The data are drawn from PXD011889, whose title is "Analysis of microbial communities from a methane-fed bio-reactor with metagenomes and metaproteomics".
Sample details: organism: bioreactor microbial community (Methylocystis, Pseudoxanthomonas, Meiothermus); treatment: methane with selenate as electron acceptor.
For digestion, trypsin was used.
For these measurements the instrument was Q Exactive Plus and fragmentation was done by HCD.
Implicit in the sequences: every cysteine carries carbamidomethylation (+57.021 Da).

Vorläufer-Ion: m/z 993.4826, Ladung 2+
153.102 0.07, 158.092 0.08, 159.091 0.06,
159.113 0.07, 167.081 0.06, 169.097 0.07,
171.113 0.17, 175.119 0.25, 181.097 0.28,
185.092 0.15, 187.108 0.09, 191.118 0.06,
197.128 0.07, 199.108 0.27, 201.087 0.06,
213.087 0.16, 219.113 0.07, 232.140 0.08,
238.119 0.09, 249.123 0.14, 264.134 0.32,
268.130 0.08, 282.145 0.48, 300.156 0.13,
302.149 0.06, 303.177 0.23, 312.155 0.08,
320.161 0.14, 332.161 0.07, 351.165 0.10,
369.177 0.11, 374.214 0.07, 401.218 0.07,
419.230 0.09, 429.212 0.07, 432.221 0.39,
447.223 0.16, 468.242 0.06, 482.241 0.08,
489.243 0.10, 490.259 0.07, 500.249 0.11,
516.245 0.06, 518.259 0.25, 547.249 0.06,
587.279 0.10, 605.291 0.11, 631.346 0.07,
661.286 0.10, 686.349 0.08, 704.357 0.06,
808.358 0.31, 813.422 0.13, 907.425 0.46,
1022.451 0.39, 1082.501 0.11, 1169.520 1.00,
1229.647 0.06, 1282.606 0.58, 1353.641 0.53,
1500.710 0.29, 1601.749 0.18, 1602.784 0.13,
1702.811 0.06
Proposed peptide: VSPTTFAIFDVFNDEAGR (confidence 99%)
Mods: none | Error: -1.2 ppm | Share of listed intensity explained: 76% | Protein match: Antibiotic biosynthesis monooxygenase (EHO51_20245, A0A3G8MEF3) | Position in protein: 45-62
Peak labels:
y1-NH3: 158.09
a2: 159.11
internal SP-H2O: 167.08
b2-H2O: 169.10
internal PT-CO: 171.11
y1: 175.12
internal PT-H2O: 181.10
internal SP: 185.09
b2: 187.11
internal FA-CO: 191.12
internal PT: 199.11
internal EA: 201.09
internal FA: 219.11
y2: 232.14
internal TF: 249.12
internal PTT-H2O: 282.15
internal PTT: 300.16
internal TFA-H2O: 302.15
y3: 303.18
internal TFA: 320.16
y4: 432.22
internal PTTF: 447.22
b5-H2O: 468.24
internal PTTFA: 518.26
y5: 547.25
internal PTTFAI: 631.35
y6: 661.29
b7-H2O: 686.35
b7: 704.36
y7: 808.36
y8: 907.43
y9: 1022.45
y10: 1169.52
y11: 1282.61
y12: 1353.64
y13: 1500.71
y14: 1601.75
y15: 1702.81